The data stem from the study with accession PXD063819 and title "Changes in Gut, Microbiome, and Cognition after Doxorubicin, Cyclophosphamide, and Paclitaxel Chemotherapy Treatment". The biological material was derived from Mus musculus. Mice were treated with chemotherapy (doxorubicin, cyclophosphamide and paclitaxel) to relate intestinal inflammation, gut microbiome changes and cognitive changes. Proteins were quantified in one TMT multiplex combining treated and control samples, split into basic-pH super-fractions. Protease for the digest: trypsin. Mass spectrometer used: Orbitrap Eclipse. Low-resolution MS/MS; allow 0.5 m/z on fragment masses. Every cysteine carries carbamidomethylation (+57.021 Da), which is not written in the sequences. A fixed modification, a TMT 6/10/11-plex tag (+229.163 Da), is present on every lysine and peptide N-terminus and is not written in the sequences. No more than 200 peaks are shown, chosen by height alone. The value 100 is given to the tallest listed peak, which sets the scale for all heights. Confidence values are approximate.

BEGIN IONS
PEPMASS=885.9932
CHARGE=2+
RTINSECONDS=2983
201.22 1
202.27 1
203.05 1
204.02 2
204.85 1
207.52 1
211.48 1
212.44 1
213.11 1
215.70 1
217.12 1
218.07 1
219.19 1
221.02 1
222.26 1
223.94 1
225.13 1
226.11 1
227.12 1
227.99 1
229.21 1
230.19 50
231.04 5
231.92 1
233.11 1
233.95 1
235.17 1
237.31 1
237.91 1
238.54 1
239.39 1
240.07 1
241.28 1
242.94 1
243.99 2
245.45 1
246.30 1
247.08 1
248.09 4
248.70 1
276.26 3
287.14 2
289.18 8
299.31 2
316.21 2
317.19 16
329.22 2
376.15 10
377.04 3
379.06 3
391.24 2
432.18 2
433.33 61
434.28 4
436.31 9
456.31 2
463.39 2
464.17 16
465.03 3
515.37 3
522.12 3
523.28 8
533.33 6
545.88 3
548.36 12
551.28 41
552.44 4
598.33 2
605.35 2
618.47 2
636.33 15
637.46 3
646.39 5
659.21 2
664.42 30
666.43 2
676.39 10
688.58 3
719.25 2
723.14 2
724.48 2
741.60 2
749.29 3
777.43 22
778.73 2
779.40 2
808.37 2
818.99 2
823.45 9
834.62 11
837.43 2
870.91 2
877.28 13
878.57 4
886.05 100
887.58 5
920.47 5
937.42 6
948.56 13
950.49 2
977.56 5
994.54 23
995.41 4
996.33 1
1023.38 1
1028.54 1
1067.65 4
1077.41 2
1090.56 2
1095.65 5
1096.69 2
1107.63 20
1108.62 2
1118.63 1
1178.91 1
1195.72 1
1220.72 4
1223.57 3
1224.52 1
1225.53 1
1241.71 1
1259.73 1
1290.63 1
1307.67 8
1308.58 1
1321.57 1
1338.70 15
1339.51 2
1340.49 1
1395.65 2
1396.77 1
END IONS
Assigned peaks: 376.15 -> y1 +K | 433.33 -> y2 +G | 548.36 -> y3 +D | 676.39 -> y4 +Q | 823.45 -> y5 +F | 937.42 -> y6 +N | 994.54 -> y7 +G | 1107.63 -> y8 +L | 1220.72 -> y9 +I | 1307.67 -> y10 +S | 317.19 -> b1 +S | 464.17 -> b2 +F | 551.28 -> b3 +S | 664.42 -> b4 +I | 777.43 -> b5 +L | 834.62 -> b6 +G | 948.56 -> b7 +N | 1095.65 -> b8 +F | 1223.57 -> b9 +Q | 1338.70 -> b10 +D | 1395.65 -> b11 +G | 977.56 -> y7-17 | 1090.56 -> y8-17 | 533.33 -> b3-18 | 646.39 -> b4-18 | 289.18 -> a1 | 436.31 -> a2 | 523.28 -> a3 | 636.33 -> a4 | 1067.65 -> a8 | 877.28 -> precursor-18(2+) | 377.04 -> y1 isotope | 434.28 -> y2 isotope | 465.03 -> b2 isotope | 552.44 -> b3 isotope | 995.41 -> y7 isotope | 1096.69 -> b8 isotope | 1108.62 -> y8 isotope | 1224.52 -> b9 isotope | 1308.58 -> y10 isotope | 1339.51 -> b10 isotope | 1396.77 -> b11 isotope
Assignment: SFSILGNFQDGK (high)
Molecular formula: C75[13C]8H129N17[15N]2O23
Matched intensity: 61%
Organism: Mus musculus
Observed mass: 1769.972 Da
Order not fixed by the main ion series: none